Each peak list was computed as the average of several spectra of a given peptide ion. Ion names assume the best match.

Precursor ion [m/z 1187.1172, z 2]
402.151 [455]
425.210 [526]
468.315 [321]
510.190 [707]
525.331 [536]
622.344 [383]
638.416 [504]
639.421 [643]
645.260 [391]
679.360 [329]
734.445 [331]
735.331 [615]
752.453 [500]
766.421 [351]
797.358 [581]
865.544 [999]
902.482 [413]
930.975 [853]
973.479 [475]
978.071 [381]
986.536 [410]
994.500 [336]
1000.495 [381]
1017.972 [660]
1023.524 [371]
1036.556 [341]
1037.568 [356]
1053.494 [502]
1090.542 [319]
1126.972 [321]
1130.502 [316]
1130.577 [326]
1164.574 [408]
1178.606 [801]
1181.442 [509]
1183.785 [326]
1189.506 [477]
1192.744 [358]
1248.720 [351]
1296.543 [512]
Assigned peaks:
| m/z | ion |
|---|---|
| 425.210 | y3+ |
| 468.315 | b4+ |
| 525.331 | b5+ |
| 638.416 | b6+ |
| 734.445 | b7-H2O+ |
| 735.331 | y5+ |
| 752.453 | b7+ |
| 865.544 | b8+ |
| 1130.577 | y19++ |
| 1178.606 | precursor-NH3++ |
| 1181.442 | y9+ |
| 1192.744 | b11+ |
Potential peptides:
1. LLLQGLNITILGC[Carbamidomethyl]NDFYSYR, probability 90%
PTMs: carbamidomethylation on C13
Elemental formula: C108H169N27O31S
Matched intensity: 34%
Bond coverage: 9 of 19
Order not shown by the fragments: L2-Q4, T9-L11, G12-D15, F16-Y17, S18-R20

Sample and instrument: Sample species: Zea mays. Peptide fragmentation: CID.